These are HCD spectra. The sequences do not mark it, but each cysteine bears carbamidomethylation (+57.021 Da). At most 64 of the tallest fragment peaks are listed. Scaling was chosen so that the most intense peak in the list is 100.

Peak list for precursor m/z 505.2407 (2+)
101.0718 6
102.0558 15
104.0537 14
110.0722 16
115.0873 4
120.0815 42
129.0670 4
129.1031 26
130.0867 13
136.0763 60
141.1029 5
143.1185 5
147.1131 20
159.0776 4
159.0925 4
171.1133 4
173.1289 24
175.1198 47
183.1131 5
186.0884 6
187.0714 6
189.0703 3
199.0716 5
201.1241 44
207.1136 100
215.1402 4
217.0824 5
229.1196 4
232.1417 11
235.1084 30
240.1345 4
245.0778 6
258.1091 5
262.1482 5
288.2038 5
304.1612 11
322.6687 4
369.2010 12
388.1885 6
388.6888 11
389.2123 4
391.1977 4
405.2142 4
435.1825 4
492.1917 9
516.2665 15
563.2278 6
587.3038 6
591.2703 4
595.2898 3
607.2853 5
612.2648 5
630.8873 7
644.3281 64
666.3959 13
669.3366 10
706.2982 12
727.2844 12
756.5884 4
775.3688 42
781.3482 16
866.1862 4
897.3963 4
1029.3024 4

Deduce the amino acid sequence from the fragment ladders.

The neutral mass calculated from the precursor m/z 505.2407 and charge 2+ is 1008.467 Da.

y series | from C-terminus | start H2O + H+ (19.018):
y1 175.1198: +156.1020 = R
y2 232.1417: +57.0219 = G
y3 369.2010: +137.0593 = H
y4 516.2665: +147.0655 = F
y5 587.3038: +71.0373 = A
y6 644.3281: +57.0243 = G
y7 775.3688: +131.0407 = M
Intact peptide (MH+) less the final y ion: 234.11 = a gap that may be A + Y, or F + S, or H + P (this step gives no order)

These singly charged ions give only part of the sequence: (234.11 Da)MGAFHGR.

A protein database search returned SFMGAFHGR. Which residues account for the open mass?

234.11 = SF (calculated 234.100)
Whole peptide: calculated 1008.460 Da, measured 1008.467.

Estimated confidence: 0.99
Peak assignments:
ion	m/z
y1	175.12
y2	232.14
y3	369.20
y4	516.27
y5	587.30
y6	644.33
y6^2	322.67
y7	775.37
y7^2	388.19
b2	235.11
a2	207.11
int(GA-CO)	101.07
int(GA)	129.07
int(MG)	189.07
imm M	104.05
imm H	110.07
imm F	120.08